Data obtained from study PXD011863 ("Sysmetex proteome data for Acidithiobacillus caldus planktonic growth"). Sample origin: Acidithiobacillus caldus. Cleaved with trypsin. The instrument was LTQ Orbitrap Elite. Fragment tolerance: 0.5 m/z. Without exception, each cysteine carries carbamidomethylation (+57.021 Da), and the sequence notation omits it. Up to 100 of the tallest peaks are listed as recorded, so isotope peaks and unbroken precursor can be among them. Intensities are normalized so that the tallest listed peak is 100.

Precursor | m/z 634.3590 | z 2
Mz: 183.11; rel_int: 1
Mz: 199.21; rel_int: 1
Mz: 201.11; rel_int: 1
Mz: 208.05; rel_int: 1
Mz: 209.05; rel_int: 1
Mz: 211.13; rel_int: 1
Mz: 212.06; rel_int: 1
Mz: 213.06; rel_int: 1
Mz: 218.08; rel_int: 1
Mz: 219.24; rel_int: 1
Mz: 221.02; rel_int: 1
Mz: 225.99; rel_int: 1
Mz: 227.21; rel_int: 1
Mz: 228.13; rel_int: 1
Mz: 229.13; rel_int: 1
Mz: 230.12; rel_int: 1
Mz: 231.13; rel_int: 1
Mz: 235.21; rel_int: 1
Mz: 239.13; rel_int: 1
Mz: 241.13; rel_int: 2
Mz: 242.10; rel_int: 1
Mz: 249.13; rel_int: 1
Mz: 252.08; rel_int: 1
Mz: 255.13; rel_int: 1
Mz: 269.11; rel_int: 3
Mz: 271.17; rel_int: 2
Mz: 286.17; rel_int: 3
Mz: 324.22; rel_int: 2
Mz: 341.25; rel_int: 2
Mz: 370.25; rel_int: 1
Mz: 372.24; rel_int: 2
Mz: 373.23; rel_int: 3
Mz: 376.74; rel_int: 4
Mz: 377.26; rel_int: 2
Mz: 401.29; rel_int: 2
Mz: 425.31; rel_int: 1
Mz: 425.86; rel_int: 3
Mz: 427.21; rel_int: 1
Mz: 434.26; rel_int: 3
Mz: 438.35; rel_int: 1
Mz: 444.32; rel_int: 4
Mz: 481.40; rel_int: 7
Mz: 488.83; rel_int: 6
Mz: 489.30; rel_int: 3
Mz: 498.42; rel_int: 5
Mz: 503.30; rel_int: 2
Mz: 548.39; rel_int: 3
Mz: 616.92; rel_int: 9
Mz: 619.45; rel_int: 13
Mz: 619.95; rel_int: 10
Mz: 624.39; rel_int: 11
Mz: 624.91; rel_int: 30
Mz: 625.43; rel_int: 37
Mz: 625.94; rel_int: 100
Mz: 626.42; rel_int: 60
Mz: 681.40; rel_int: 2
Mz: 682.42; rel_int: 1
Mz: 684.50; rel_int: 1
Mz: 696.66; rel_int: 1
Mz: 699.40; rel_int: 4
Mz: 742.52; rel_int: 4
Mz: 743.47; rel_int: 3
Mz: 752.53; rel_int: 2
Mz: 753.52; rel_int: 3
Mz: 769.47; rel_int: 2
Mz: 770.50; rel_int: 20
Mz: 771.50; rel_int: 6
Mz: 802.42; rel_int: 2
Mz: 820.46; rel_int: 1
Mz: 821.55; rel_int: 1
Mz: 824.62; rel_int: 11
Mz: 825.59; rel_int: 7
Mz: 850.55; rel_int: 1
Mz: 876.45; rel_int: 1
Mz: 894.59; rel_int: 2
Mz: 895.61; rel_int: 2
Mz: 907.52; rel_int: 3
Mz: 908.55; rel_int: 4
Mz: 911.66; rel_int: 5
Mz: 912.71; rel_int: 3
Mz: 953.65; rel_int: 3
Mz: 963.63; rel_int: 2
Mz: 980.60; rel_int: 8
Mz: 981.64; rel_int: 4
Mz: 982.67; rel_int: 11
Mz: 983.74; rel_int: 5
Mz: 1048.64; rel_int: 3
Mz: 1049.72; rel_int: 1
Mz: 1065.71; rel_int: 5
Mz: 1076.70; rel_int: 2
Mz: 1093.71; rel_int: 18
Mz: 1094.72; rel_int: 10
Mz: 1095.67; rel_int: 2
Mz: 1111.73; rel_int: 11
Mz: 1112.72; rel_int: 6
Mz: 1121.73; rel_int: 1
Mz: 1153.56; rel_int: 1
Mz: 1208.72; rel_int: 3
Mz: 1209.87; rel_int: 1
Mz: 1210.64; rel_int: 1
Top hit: REASPASAPILR
Chance of being right: 99%
Error: -0.8 ppm | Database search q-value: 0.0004 | Source protein: Ribonucleoside-diphosphate reductase (BAE27_00350, A0A1E7YRN8) | Location: 126-137 | Taxon: Acidithiobacillus caldus
Interpreted peaks: b(2)-NH3 (269.11), b(2) (286.17), b(4) (444.32), y(4)-NH3 (481.40), y(4) (498.42), parent-H2O²⁺ (625.43), b(7) (699.40), a(8) (742.52), b(8)-NH3 (753.52), b(8) (770.50), b(8) M+1 (771.50), y(8) (824.62), y(8) M+1 (825.59), y(9)-NH3 (894.59), y(9) (911.66), y(9) M+1 (912.71), b(10)-NH3 (963.63), b(10) (980.60), b(10) M+1 (981.64), y(10) (982.67), y(10) M+1 (983.74), a(11) (1065.71), b(11) (1093.71), y(11) (1111.73), y(11) M+1 (1112.72)